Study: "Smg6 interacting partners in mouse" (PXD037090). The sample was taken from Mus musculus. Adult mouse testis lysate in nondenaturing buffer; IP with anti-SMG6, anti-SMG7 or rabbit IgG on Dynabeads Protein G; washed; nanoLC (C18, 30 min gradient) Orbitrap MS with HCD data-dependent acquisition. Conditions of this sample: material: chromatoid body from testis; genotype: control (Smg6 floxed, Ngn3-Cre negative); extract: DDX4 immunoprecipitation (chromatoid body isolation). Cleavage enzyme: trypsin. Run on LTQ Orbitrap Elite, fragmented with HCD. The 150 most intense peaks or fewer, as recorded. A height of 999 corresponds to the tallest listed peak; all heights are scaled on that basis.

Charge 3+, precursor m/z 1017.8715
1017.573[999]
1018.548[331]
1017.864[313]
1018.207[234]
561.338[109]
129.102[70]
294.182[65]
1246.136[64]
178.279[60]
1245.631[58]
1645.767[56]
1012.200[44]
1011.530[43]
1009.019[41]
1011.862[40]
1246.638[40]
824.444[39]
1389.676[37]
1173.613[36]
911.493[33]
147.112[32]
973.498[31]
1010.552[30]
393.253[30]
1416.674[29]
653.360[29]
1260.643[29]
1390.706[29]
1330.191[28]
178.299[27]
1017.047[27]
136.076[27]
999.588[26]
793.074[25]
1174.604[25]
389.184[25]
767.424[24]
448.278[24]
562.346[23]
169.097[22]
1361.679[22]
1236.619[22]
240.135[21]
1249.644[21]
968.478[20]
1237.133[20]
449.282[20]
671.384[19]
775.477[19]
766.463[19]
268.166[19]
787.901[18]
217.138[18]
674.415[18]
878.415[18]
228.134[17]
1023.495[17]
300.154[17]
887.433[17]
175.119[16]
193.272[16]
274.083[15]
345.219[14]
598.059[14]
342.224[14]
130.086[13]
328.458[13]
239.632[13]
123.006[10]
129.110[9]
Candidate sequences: none found
Observed mass: 3050.593 Da